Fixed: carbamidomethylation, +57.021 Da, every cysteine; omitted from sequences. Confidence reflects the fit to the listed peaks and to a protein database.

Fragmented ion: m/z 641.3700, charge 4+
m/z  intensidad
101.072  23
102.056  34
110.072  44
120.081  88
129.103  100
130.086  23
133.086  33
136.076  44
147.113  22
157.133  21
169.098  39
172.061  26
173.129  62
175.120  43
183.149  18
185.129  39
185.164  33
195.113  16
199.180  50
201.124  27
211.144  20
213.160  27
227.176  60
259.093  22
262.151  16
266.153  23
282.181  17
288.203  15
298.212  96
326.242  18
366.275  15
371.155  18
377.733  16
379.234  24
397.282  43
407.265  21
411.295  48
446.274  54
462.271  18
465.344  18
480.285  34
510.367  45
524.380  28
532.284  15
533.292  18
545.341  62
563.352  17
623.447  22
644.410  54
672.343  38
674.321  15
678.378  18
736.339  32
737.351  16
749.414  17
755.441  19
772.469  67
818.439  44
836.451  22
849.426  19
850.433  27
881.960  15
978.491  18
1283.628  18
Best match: LLALLVIPPAITPGTDQLGM[Oxidation]FTHK
Confidence: 90%
Lower-ranked matches: -
PTMs: oxidation on M20
Share of listed intensity explained: 43%
From protein: Chitinase domain-containing protein 1 (CHID1, Q9BWS9)
Measured neutral mass: 2561.451 Da
Marked peaks:
  101.072 imm Q
  110.072 imm H
  120.081 imm F
  129.103 y1-H2O
  130.086 y1-NH3
  147.113 y1
  199.180 a2
  227.176 b2
  282.181 PAI internal
  298.212 b3
  326.242 LLV internal
  371.155 PGTD internal
  379.234 IPPA internal
  397.282 ALLV internal
  407.265 VIPP internal
  411.295 b4
  524.380 b5
  532.284 y4
  623.447 b6
  672.343 y6-CH4SO
  674.321 y12(2+)
  736.339 y6
  849.426 y7
  1283.628 y12-CH4SO

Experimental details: Taxonomy: Homo sapiens. Sample conditions: material: primary fibroblasts; treatment: untreated control; extract: nuclear protein fraction; method: LC-MS/MS Q Exactive, data-dependent, label-free. The protease used was trypsin. Fragmentation: HCD.